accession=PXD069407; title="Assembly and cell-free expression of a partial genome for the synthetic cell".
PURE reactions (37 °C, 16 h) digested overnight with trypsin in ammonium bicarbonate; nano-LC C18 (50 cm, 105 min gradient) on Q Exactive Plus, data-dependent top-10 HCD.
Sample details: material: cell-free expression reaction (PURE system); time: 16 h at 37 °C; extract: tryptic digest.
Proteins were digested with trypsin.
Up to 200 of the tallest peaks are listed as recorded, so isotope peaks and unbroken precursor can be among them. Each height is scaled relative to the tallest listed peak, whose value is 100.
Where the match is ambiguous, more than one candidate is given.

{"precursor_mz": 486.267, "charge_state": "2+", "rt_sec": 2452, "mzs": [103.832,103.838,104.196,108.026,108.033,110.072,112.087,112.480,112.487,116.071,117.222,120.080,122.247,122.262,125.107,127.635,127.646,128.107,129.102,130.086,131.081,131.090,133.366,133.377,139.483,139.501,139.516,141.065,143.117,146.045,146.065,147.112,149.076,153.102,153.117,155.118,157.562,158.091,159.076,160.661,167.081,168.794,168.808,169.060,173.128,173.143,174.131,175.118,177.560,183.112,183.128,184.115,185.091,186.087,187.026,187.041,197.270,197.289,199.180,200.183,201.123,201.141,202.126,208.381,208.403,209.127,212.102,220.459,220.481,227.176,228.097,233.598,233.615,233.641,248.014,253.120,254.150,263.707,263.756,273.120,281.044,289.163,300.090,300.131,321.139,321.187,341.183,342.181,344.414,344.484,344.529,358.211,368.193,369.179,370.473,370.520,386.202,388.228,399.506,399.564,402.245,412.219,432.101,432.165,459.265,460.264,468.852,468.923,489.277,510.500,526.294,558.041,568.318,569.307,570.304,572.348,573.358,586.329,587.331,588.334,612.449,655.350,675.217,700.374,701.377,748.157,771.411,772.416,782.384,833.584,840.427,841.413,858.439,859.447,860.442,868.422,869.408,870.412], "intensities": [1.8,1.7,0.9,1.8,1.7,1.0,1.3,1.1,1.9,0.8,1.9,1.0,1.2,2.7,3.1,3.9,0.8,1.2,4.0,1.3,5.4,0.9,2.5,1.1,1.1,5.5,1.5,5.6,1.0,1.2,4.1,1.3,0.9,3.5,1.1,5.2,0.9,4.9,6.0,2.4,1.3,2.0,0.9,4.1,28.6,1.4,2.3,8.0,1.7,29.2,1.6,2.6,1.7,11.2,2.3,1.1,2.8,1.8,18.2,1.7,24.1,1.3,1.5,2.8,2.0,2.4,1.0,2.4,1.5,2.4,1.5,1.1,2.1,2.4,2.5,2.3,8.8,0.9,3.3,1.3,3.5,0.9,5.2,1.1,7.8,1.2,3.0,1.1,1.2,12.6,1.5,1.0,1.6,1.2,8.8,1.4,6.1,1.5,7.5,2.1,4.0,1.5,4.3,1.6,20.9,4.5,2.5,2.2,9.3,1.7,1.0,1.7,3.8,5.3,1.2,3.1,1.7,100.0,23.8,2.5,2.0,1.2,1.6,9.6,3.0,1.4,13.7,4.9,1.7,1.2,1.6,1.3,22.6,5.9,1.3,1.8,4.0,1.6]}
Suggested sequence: LSANPSINR, probability 99%
Mods: none
Molecular formula: C40H70N14O14
Bond coverage: 8 of 8
Protein: Glycerol-3-phosphate acyltransferase (plsB, P58130)
Location: 717-725
Precursor neutral mass: 970.519 Da
Order not fixed by the main ion series: none
Matched peaks: 175.12 = y1, 289.16 = y2, 402.25 = y3, 489.28 = y4, 586.33 = y5, 700.37 = y6, 771.41 = y7, 858.44 = y8, 201.12 = b2, 386.20 = b4, 158.09 = y1-17, 568.32 = y5-18, 569.31 = y5-17, 840.43 = y8-18, 841.41 = y8-17, 183.11 = b2-18, 254.15 = b3-18, 368.19 = b4-18, 369.18 = b4-17, 173.13 = a2, 131.08 = int(SA-28), 141.07 = int(SA-18), 159.08 = int(SA), 167.08 = int(PS-18), 185.09 = int(PS), 186.09 = int(AN), 212.10 = int(NP), 273.12 = int(SAN), 412.22 = int(NPSI), 112.09 = immonium R-17, 174.13 = a2+i, 184.12 = b2-18+i, 202.13 = b2+i, 587.33 = y5+i, 588.33 = y5+2i, 701.38 = y6+i, 772.42 = y7+i, 859.45 = y8+i